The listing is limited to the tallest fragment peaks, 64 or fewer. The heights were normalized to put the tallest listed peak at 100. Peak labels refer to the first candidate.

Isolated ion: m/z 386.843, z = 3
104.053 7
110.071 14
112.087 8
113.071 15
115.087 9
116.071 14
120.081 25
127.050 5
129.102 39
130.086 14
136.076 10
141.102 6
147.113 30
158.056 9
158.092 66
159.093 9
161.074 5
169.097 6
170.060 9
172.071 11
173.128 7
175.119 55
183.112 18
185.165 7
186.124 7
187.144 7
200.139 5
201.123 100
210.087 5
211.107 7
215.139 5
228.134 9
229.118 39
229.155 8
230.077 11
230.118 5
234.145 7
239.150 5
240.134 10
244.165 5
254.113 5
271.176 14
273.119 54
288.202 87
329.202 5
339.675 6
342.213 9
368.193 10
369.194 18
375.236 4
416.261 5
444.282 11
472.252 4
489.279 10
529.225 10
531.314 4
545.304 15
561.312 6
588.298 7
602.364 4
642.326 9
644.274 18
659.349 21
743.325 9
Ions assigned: 104.053 immonium M | 110.071 immonium H | 112.087 immonium R-NH3 | 158.092 y1-NH3 | 175.119 y1 | 200.139 a2 | 211.107 b2-NH3 | 228.134 b2 | 529.225 y4 | 743.325 y6
Putative IDs:
1) LNGMVDC[Carbamidomethyl]GHR | high, 99%
Modified residues: carbamidomethylation on C7
Elemental formula: C45H75N17O15S2
Matched intensity: 19%
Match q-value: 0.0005
Precursor neutral mass: 1157.507 Da
Order not fixed by the main ion series: L1-N2, G3-M4, V5-D6, C7-H9

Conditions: The biological source of the sample is Arabidopsis thaliana. Sample details: material: anthers; time: flower stage 12-15; genotype: QQS overexpression (35S:QQS-Flag); extract: anti-FLAG immunoprecipitation. Enzymatic digestion was performed using trypsin. The instrument was LTQ, and the fragmentation method was HCD.